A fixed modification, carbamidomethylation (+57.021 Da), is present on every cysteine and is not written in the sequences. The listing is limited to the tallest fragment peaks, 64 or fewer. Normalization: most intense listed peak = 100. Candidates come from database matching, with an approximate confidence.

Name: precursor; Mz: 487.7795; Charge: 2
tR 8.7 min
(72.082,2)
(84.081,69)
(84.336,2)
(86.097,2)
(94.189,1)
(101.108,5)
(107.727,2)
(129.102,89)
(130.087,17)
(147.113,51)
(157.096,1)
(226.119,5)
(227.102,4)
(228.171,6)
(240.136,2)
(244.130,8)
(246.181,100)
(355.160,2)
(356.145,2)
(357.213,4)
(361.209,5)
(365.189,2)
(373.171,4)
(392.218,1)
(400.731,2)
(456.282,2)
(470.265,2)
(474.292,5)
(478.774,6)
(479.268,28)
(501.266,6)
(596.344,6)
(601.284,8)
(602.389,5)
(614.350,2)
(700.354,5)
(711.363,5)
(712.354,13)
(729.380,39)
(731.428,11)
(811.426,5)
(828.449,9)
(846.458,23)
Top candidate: KDEKLDVK
Assignment confidence: 0.99
Close rivals: none
Calculated mass: 973.5444 Da
Error: +0.0 ppm
Matched intensity: 95%
Bond coverage: 7 of 7
Protein match: Apolipophorins (100120378, A0A7M7G5E8)
Position in protein: 1563-1570
Species: Nasonia vitripennis
Fragment matches:
- y1 +K, 147.113
- y2 +V, 246.181
- y3 +D, 361.209
- y4 +L, 474.292
- y5 +K, 602.389
- y6 +E, 731.428
- y7 +D, 846.458
- b2 +KD, 244.130
- b3 +E, 373.171
- b4 +K, 501.266
- b5 +L, 614.350
- b6 +D, 729.380
- b6++, 365.189
- b7 +V, 828.449
- y1-H2O, 129.102
- y1-NH3, 130.087
- y2-H2O, 228.171
- y4-H2O, 456.282
- y6-H2O++, 357.213
- b2-H2O, 226.119
- b2-NH3, 227.102
- b3-H2O, 355.160
- b3-NH3, 356.145
- b5-H2O, 596.344
- b6-H2O, 711.363
- b6-NH3, 712.354
- b7-NH3, 811.426
- a1, 101.108
- parent-H2O++, 478.774
- parent-NH3++, 479.268
- imm. V, 72.082
- imm. K-NH3, 84.081
- imm. L/I, 86.097

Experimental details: Organism: Nasonia vitripennis. Digested with trypsin. The peptides were measured on Q Exactive HF.